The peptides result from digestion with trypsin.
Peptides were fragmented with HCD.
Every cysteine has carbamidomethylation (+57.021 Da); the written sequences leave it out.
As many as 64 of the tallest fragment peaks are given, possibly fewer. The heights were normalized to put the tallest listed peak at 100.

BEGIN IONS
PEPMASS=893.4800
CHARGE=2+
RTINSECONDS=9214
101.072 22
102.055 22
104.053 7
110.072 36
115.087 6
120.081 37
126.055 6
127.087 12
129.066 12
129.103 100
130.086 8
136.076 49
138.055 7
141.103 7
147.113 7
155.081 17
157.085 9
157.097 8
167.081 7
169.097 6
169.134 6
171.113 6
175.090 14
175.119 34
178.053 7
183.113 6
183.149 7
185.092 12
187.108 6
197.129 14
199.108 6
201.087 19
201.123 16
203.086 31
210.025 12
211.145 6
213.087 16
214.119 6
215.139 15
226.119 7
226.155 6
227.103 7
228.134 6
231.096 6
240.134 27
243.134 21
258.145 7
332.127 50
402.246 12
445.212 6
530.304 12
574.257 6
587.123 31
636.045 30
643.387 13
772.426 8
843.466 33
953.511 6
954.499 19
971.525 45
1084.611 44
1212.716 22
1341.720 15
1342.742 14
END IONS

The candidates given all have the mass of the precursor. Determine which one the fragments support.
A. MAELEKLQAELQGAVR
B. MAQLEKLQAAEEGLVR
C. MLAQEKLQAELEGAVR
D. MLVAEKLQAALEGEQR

Answer: A

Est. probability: 99%
Fragment matches:
m/z 101.072: imm. Q
m/z 102.055: imm. E
m/z 104.053: imm. M
m/z 175.090: a(2)
m/z 175.119: y(1)
m/z 203.086: b(2)
m/z 228.134: int(GAV)
m/z 332.127: b(3)
m/z 402.246: y(4)
m/z 445.212: b(4)
m/z 530.304: y(5)
m/z 574.257: b(5)
m/z 643.387: y(6)
m/z 772.426: y(7)
m/z 843.466: y(8)
m/z 953.511: y(9)-H2O
m/z 954.499: y(9)-NH3
m/z 971.525: y(9)
m/z 1084.611: y(10)
m/z 1212.716: y(11)